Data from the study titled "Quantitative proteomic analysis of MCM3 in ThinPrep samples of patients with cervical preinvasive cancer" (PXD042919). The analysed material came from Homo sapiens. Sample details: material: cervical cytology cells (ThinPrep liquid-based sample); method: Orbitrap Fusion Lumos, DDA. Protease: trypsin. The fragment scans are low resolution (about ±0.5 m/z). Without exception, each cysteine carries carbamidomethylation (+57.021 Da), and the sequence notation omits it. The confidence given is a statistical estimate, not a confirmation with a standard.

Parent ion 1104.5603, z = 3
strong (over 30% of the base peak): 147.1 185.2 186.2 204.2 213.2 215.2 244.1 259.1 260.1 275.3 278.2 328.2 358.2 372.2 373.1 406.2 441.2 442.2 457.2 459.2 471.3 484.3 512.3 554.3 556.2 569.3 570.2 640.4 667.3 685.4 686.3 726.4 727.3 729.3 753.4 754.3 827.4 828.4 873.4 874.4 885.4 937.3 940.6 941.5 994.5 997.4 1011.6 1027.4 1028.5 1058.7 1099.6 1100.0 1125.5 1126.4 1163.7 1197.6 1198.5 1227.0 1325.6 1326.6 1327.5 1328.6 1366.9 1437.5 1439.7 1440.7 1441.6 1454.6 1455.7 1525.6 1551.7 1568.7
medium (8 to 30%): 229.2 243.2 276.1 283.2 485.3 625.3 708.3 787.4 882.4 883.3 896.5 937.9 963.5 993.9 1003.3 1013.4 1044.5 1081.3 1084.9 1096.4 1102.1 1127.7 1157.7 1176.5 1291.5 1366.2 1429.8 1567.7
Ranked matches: {"RVLDELTLSKTDLEMQIESLNEELAYMK": "99%"}
Modifications: none
Chemical formula: C143H239N35O50S2
Calculated mass: 3310.6676 Da
Mass error: -2.6 ppm
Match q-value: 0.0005
Taxon: Homo sapiens
Observed mass: 3310.659 Da
Assigned peaks:
1326.6 → y11
1327.5 → y11 13C
185.2 → b3²⁺
940.6 → b8
827.4 → b7
484.3 → b4
441.2 → y3
1197.6 → y10
278.2 → y2
1439.7 → y12
937.3 → b16²⁺
1028.5 → y17²⁺
147.1 → y1
512.3 → y4
754.3 → y6
1198.5 → y10 13C
726.4 → b6
828.4 → b7 13C
997.4 → y8
1102.1 → b19²⁺
883.3 → y7
993.9 → b17²⁺
625.3 → y5
896.5 → b23³⁺
1567.7 → y13